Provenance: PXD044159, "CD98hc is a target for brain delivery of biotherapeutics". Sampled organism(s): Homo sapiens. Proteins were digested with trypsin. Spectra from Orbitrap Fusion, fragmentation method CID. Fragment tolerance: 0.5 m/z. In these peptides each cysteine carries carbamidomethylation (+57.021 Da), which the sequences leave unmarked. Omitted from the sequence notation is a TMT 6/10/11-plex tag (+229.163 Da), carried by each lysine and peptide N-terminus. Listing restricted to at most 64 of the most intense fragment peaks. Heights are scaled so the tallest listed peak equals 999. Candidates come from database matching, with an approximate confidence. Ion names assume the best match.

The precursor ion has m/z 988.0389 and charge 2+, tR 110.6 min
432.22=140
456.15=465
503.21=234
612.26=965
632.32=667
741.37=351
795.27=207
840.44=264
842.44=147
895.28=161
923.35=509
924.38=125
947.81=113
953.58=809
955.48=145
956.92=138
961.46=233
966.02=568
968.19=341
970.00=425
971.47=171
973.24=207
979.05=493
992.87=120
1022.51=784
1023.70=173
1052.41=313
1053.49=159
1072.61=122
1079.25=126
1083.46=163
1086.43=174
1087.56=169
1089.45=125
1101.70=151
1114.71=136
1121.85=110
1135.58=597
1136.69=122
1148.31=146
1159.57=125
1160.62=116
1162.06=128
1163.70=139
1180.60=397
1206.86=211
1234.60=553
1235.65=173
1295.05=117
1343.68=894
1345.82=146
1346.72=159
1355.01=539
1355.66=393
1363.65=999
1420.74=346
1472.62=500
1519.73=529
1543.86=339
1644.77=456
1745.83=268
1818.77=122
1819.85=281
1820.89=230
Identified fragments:
456.15  y4
612.26  y6
741.37  y7
840.44  y8
953.58  y9
1052.41  y10
1180.60  y11
1343.68  y12
1472.62  y13
1543.86  y14
1644.77  y15
432.22  b2
503.21  b3
632.32  b4
795.27  b5
923.35  b6
1022.51  b7
1135.58  b8
1234.60  b9
1363.65  b10
1420.74  b11
1519.73  b12
1346.72  b10-17
979.05  p-18(2+)
924.38  b6 isotope
1023.70  b7 isotope
1053.49  y10 isotope
1136.69  b8 isotope
1235.65  b9 isotope
Rank 1: TTAEYQVLVEGVPSPR [0.99]
Elemental formula: C85[13C]4H144N21[15N]O28
Monoisotopic mass: 1974.0625 Da
Mass error: +0.4 ppm
Order not shown by the fragments: P13-R16